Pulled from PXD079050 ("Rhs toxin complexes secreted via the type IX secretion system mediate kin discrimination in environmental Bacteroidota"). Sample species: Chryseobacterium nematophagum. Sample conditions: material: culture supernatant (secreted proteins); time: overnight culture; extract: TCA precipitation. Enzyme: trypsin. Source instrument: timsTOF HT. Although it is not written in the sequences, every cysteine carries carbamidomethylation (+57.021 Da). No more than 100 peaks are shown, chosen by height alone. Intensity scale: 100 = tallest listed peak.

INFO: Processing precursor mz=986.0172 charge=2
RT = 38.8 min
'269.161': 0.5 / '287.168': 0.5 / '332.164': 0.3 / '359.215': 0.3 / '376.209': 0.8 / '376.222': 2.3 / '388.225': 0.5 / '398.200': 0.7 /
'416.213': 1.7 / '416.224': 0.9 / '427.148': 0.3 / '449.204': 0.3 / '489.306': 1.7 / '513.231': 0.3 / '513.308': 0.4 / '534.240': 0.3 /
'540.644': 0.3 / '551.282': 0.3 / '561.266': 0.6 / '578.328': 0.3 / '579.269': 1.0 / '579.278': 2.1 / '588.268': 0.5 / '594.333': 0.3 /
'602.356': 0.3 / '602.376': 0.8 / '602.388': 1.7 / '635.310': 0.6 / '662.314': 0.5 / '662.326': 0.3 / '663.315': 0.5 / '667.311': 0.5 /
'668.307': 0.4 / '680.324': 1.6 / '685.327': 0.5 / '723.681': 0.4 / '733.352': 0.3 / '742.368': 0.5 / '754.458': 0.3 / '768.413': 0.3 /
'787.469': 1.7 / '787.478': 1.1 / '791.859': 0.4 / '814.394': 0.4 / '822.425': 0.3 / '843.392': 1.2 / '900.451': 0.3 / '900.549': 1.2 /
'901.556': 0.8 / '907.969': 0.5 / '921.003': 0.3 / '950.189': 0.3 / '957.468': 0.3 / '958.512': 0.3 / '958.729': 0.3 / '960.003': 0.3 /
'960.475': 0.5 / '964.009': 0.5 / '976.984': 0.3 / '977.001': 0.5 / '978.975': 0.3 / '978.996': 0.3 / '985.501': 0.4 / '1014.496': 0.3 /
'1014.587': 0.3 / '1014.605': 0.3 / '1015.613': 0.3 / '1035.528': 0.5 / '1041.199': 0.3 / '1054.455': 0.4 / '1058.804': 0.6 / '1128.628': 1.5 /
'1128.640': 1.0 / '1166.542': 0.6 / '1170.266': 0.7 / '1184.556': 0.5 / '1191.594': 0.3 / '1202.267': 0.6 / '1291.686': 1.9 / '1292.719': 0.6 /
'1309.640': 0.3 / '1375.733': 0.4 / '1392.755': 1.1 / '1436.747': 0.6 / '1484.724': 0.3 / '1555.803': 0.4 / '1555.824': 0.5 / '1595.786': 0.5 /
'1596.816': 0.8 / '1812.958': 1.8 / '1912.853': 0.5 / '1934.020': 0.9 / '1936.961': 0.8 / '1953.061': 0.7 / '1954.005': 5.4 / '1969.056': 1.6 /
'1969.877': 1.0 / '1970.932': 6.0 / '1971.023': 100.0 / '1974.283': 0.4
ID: GTKEYTYNNLGQLITQK, almost certain
Chemical formula: C87H139N23O29 | Theoretical neutral mass: 1970.0109 Da | Error: +4.5 ppm | Explained intensity: 75% | Cleavages seen: 12 of 16 | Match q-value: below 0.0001 | Protein match: Teneurin-like YD-shell domain-containing protein (D1632_10710, A0A3M7LBY0) | Taxon: Chryseobacterium nematophagum | Neutral mass: 1970.020 Da | Order not shown by the fragments: G1-T2, G11-Q12, T15-K17
Fragment annotation:
y3	376.22
y4	489.31
y5	602.39
y7	787.47
y8	900.55
y9	1014.61
y10	1128.63
y11	1291.69
y12	1392.76
y13	1555.82
y15	1812.96
b3	287.17
b4	416.21
b5	579.28
b6	680.32
b7	843.39
b10	1184.56
b12++	685.33
b14	1595.79
y12-NH3	1375.73
b3-H2O	269.16
b4-H2O	398.20
b5-H2O	561.27
b6-H2O	662.31
b9-NH3	1054.46
b10-H2O	1166.54
b13-NH3++	733.35
a5	551.28
precursor-H2O++	977.00
precursor	1971.02
y8 isotope	901.56
y9 isotope	1015.61